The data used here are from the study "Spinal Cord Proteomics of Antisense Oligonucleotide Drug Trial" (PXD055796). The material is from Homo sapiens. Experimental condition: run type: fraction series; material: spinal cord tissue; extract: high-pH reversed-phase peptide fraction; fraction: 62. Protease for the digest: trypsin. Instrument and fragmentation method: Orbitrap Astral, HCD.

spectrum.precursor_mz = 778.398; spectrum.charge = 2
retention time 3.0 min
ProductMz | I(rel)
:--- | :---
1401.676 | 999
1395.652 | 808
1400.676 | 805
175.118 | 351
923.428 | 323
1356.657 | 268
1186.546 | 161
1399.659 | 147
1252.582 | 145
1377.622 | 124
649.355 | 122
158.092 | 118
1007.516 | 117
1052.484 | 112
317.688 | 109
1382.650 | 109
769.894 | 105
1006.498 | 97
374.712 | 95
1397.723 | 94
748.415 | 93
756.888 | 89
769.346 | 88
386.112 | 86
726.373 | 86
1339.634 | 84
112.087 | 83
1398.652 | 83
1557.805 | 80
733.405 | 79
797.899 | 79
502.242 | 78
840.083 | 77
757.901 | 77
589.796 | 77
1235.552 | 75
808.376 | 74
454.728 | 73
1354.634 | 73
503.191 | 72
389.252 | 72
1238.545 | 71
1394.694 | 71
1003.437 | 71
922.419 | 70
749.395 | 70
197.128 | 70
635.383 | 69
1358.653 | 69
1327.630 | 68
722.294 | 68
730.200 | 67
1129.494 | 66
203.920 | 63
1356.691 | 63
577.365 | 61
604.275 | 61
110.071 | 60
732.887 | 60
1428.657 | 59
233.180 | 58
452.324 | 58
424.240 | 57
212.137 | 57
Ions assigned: 175.12 -> y1 +R; 389.25 -> y3 +TL; 808.38 -> y6 +C(cam)VC(cam); 922.42 -> y7 +N; 748.42 -> b4; 1007.52 -> b6 +C(cam)V; 158.09 -> y1-NH3; 769.89 -> precursor-NH3++; 112.09 -> Imm-R-NH3
Assignment: (tmtpro)-TVENC(cam)VC(cam)TLR (very likely)
Chemical formula: C57[13C]7H111N17[15N]2O21S2
Share of listed intensity explained: 13%
Source protein: Plakophilin-4 (PKP4, Q99569)
Residues: 738-747
Taxon: Homo sapiens